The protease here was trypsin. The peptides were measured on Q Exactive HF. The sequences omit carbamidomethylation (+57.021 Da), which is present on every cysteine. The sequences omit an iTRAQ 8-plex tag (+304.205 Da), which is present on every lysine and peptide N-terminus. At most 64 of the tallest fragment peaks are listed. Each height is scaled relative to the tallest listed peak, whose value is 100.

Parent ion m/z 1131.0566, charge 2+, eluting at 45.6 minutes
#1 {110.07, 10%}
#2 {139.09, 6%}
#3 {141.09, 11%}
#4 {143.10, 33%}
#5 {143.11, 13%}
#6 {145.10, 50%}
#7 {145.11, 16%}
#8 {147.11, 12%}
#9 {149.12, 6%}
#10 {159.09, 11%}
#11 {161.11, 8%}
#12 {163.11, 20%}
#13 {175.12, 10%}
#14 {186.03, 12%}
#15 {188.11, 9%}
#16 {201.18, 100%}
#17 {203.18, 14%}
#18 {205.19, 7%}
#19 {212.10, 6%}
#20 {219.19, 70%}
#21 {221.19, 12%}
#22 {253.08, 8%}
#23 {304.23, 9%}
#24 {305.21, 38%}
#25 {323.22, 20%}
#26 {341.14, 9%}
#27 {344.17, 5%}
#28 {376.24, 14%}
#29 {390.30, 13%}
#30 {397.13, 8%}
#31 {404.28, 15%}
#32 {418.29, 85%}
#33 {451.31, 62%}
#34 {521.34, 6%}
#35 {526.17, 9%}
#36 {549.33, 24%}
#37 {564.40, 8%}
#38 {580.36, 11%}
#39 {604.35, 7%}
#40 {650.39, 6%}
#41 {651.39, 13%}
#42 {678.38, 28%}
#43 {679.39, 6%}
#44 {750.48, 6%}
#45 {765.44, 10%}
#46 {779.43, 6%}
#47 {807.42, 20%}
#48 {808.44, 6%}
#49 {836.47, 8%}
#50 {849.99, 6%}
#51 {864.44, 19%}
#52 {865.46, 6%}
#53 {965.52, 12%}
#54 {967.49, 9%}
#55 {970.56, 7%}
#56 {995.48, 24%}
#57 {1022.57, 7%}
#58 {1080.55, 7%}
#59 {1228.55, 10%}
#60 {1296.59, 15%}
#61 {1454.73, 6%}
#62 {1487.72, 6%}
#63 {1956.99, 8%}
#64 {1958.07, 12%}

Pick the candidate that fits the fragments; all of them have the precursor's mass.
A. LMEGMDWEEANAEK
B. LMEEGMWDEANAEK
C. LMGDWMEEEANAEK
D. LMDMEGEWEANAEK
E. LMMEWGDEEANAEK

Option B, LMEEGMWDEANAEK. The b and y ions that match come to 10 for A, 14 for B, 9 for C, 9 for D and 9 for E.

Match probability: 0.99
Marked peaks: 418.29 b1, 451.31 y1, 305.21 tag ion, 678.38 b3, 995.48 b6, 549.33 b2, 807.42 b4, 864.44 b5, 1296.59 b8, 390.30 a1, 651.39 y3, 965.52 y6, 580.36 y2, 159.09 immonium W, 765.44 y4, 836.47 y5, 1080.55 y7, 521.34 a2